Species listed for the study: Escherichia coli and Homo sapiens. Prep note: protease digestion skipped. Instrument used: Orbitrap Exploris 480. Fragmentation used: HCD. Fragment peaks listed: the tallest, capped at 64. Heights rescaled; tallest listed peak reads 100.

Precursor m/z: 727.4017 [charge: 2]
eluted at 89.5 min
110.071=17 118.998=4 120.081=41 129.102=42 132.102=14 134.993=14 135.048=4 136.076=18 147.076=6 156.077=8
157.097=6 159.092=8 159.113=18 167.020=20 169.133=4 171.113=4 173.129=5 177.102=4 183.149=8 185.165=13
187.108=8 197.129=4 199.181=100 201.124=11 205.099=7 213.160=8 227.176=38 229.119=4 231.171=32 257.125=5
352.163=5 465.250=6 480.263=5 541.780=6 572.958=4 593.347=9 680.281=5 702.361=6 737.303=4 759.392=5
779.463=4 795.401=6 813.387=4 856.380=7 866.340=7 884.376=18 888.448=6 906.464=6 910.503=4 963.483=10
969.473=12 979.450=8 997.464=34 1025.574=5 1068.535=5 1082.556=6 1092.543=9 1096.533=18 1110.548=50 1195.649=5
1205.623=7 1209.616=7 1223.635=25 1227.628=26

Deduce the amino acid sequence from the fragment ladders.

Taking the precursor at m/z 727.4017 with its charge of 2+, we get a neutral mass of 1452.789 Da.

y series | from C-terminus | start H2O + H+ (19.018):
y1 132.102: +113.084 = L/I
y2 231.171: +99.069 = V
y 1025.574: +794.403 = a gap that this step does not resolve
y 1227.628: +202.054 = maybe D + S; order not shown
Mass difference, last y ion to MH+: 226.17 = maybe L/I + L/I

The b series is read from the N-terminus and starts from a proton (1.007):
b2 227.176: +226.169 = maybe L/I + L/I
b 759.392: +532.216 = a gap that this step does not resolve
b 906.464: +147.072 = F
b 963.483: +57.019 = G
b 1110.548: +147.065 = F
b 1223.635: +113.087 = L/I
Remainder from the last b ion to MH+ minus water: 212.15 = maybe L/I + V; order not shown

The complement of y 1025.574 lies 330.16 from b 759.392: a gap that this step does not resolve

Result: <226.169><202.054><330.16>FGFLVL, incomplete where a mass is shown. Each L may be isoleucine.

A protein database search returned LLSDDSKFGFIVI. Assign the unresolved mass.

Gap 226.169 -> LL (226.168)
Gap 202.054 -> SD (202.059)
Gap 330.16 -> DSK (330.154)
Calculated mass 1452.786 Da; observed 1452.789 Da.

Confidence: 0.99
Explained peaks: 120.081 = F immonium, 132.102 = y1, 173.129 = int LS-CO, 177.102 = int FG-CO, 199.181 = a2, 201.124 = int LS, 205.099 = int FG, 213.160 = y2-H2O, 227.176 = b2, 231.171 = y2, 465.250 = int FGFI, 480.263 = int KFGF, 759.392 = b7, 888.448 = b8-H2O, 906.464 = b8, 963.483 = b9, 1025.574 = y9, 1082.556 = a10, 1092.543 = b10-H2O, 1110.548 = b10, 1205.623 = b11-H2O, 1209.616 = y11-H2O, 1223.635 = b11, 1227.628 = y11